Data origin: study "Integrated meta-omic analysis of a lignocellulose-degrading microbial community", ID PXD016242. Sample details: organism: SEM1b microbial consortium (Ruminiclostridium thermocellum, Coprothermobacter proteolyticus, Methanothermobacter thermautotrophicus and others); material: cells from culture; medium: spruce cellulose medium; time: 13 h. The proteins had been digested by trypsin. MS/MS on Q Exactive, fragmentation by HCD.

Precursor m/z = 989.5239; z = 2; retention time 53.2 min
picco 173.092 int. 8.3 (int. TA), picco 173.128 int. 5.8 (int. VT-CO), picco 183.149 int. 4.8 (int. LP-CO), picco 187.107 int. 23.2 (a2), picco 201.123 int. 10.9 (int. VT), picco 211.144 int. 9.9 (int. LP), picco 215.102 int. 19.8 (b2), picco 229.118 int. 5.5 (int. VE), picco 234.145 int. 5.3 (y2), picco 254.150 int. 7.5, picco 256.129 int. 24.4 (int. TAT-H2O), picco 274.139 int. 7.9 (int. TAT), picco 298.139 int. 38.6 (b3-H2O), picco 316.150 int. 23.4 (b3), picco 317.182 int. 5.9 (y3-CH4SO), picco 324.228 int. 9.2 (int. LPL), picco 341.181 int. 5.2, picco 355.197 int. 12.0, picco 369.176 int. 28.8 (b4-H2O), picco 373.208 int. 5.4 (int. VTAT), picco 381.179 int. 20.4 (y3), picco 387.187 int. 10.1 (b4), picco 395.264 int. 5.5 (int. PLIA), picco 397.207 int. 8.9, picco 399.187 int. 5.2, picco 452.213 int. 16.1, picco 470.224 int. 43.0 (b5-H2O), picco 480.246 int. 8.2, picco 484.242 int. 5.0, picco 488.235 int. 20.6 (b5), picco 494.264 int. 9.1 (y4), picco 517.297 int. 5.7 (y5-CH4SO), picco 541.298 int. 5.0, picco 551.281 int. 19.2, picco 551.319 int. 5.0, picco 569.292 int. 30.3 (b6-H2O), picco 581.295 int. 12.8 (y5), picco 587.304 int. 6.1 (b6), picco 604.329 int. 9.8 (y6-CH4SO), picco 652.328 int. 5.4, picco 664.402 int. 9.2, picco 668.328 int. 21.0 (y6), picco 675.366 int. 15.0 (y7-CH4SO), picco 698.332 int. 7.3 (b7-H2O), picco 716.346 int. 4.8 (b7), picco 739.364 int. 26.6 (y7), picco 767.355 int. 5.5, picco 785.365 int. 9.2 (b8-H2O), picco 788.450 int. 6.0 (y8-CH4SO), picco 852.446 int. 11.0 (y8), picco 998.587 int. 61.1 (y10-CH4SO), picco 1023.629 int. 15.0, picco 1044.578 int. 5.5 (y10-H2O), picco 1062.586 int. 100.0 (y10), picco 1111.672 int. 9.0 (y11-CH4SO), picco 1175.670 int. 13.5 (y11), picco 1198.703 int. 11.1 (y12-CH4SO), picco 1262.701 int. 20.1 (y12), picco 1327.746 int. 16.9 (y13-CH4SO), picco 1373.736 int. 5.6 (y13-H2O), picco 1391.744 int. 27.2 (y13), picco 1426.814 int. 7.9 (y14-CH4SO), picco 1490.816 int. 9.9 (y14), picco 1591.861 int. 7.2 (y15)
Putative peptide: DVTATVESLPLIASSIM[Oxidation]SK, almost certain
Chemical formula: C85H148N20O31S
Calculated monoisotopic mass: 1977.0340 Da
Organism: Coprothermobacter proteolyticus
Neutral mass: 1977.033 Da